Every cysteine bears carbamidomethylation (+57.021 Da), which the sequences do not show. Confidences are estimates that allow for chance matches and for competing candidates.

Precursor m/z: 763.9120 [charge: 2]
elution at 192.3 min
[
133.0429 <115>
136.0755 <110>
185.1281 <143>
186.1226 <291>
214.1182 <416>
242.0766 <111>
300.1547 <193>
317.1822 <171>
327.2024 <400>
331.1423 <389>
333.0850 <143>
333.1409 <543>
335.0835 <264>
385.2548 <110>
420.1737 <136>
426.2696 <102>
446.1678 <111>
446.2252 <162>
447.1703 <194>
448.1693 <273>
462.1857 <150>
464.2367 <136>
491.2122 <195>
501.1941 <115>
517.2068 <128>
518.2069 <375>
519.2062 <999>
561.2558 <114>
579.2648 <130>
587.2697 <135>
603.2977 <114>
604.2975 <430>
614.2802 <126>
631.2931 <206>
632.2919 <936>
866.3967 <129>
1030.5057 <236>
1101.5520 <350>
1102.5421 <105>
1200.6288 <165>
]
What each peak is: 385.2548 (y3+), 1030.5057 (y10+), 1101.5520 (y11+), 1200.6288 (y12+), 214.1182 (b2+), 327.2024 (b3+), 426.2696 (b4+), 186.1226 (a2+), 300.1547 (internal IGE)
First choice: NVLVAGSSDIGEPIR
Probability correct: 90%
PTMs: none
Precursor error: -0.4 ppm
Bond coverage: 5 of 14
Protein: Dolichyl-diphosphooligosaccharide--protein glycosyltransferase 48 kDa subunit (TRIADDRAFT_37905, B3S0A3)
Position in protein: 109-123

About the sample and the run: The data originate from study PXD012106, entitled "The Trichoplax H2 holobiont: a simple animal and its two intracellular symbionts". The specimen is from Trichoplax sp. H2. Recorded for this sample: material: whole animals. Proteins were digested with trypsin. Fragmentation: HCD; instrument: Q Exactive.